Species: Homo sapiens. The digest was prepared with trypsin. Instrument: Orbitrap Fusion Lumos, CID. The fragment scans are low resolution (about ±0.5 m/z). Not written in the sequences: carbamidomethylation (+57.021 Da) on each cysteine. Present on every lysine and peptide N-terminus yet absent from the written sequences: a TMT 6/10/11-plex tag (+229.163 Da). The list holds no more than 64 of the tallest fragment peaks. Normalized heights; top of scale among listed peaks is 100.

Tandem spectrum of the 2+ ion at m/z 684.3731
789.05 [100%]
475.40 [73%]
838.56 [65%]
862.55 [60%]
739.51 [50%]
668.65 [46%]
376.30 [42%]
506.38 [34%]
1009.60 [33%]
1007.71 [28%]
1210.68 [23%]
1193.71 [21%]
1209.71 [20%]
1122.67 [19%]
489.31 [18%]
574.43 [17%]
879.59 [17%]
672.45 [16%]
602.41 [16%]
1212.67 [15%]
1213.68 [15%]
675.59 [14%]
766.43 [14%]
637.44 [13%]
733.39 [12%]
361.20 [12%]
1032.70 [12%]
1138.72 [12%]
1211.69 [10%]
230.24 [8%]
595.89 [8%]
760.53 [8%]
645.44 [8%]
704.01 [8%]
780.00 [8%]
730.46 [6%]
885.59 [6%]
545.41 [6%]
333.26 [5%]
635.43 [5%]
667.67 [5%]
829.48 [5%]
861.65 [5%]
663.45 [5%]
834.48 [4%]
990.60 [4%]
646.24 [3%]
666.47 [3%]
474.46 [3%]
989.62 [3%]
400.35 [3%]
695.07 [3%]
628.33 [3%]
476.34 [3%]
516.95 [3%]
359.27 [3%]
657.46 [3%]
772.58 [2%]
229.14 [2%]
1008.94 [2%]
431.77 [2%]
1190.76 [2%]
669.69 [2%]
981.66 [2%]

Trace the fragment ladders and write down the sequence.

The precursor ion at m/z 684.3731 carries charge 2+, so its neutral mass is 1366.732 Da.

The y series goes from the C-terminus, and its starting value is water plus a proton (19.018):
y? 359.27: +340.25 = a gap (residues unknown)
y? 506.38: +147.11 = F
y? 635.43: +129.05 = E
y? 766.43: +131.00 = M
y? 879.59: +113.16 = L/I
y? 1007.71: +128.12 = Q
Last y ion to MH+: 360.03 = M with the terminal +229.16

b-ion series, N-terminus onward, starting at 1.007 (a proton):
b1 361.20: +360.19 = M with the terminal +229.16
b2 489.31: +128.11 = Q
b3 602.41: +113.10 = L/I
b4 733.39: +130.98 = M
b5 862.55: +129.16 = E
b6 1009.60: +147.05 = F
b7 1122.67: +113.07 = L/I
b8 1193.71: +71.04 = A
Subtracting water and the last b ion from MH+: 156.02 = R

The peptide in the match is MQIMEFLAR, at 1366.730 Da by calculation. The ladders do not distinguish L from I.

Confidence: 0.99
Peak assignments:
359.27 → y3+
506.38 → y4+
635.43 → y5+
766.43 → y6+
879.59 → y7+
1007.71 → y8+
361.20 → b1+
489.31 → b2+
602.41 → b3+
733.39 → b4+
862.55 → b5+
1009.60 → b6+
1122.67 → b7+
1193.71 → b8+
229.14 → y2-NH3+
861.65 → y7-H2O+
989.62 → y8-H2O+
990.60 → y8-NH3+
333.26 → a1+
574.43 → a3+
834.48 → a5+
981.66 → a6+
675.59 → prec-H2O++